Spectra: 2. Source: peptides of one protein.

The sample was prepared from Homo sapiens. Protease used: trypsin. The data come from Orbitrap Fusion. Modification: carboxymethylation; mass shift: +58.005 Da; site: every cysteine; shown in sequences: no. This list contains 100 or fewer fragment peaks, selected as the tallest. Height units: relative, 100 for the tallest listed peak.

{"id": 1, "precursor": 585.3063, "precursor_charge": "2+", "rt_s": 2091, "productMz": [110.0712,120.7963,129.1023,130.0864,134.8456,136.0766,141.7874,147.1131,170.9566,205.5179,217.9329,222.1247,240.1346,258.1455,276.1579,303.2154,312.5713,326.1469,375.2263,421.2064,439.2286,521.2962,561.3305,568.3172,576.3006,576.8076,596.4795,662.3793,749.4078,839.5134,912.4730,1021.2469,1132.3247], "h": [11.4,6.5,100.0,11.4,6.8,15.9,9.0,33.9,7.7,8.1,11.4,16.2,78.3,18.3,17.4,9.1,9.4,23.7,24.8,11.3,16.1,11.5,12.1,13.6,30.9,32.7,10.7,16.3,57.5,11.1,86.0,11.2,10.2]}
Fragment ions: 147.1131 y1, 276.1579 y2, 375.2263 y3, 561.3305 y5, 662.3793 y6, 749.4078 y7, 912.4730 y8, 258.1455 b2, 421.2064 b3, 129.1023 y1-H2O, 130.0864 y1-NH3, 240.1346 b2-H2O, 439.2286 b8-NH3++, 576.3006 precursor-H2O++, 576.8076 precursor-NH3++, 136.0766 imm. Y
Proposed sequence: EKYSTSVVEK
Confidence: very high

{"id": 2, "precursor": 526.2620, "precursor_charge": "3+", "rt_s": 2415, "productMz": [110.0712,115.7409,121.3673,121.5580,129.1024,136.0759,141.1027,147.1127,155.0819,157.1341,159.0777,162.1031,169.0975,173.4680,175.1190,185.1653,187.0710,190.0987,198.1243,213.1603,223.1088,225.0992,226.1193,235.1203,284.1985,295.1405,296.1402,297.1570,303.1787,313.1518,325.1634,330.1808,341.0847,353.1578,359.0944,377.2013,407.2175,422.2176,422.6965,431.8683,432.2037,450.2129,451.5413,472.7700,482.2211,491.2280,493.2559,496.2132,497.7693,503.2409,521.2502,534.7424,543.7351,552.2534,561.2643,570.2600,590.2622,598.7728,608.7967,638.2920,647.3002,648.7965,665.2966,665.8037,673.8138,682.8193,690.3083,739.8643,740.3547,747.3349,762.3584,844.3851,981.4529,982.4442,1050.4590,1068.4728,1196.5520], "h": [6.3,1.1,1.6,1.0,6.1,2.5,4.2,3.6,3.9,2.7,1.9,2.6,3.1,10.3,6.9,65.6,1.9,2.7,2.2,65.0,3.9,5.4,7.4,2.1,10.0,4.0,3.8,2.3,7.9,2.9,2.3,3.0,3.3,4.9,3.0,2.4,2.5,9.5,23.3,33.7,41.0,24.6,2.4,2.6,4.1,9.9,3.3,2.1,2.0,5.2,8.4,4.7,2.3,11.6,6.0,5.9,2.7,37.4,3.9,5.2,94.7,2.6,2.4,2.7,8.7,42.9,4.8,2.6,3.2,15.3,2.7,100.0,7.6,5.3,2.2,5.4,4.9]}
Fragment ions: 175.1190 y1, 303.1787 y3, 561.2643 y5, 690.3083 y6, 747.3349 y7, 844.3851 y8, 422.6965 y8++, 981.4529 y9, 491.2280 y9++, 1068.4728 y10, 534.7424 y10++, 570.2600 y11++, 1196.5520 y12, 598.7728 y12++, 647.3002 y13++, 431.8683 y13+++, 682.8193 y14++, 213.1603 b2, 284.1985 b3, 482.2211 y9-H2O++, 1050.4590 y10-H2O, 590.2622 y12-NH3++, 638.2920 y13-H2O++, 673.8138 y14-H2O++, 185.1653 a2, 141.1027 internal AP-CO, 155.0819 internal PG, 159.0777 internal AS, 169.0975 internal AP, 187.0710 internal GE, 225.0992 internal SH, 226.1193 internal APG, 235.1203 internal HP, 297.1570 internal APGA, 313.1518 internal PGAS, 353.1578 internal GASH, 450.2129 internal PGASH, 110.0712 imm. H, 432.2037 y13+++ 13C
Proposed sequence: VLAPGASHPGEEEGAR
Confidence: very high

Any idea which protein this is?
Rab11 family-interacting protein 5 (RAB11FIP5, Q9BXF6).

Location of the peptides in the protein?
EKYSTSVVEK (53-62), VLAPGASHPGEEEGAR (412-427).

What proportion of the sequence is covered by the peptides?
Coverage 4% (26/653 residues).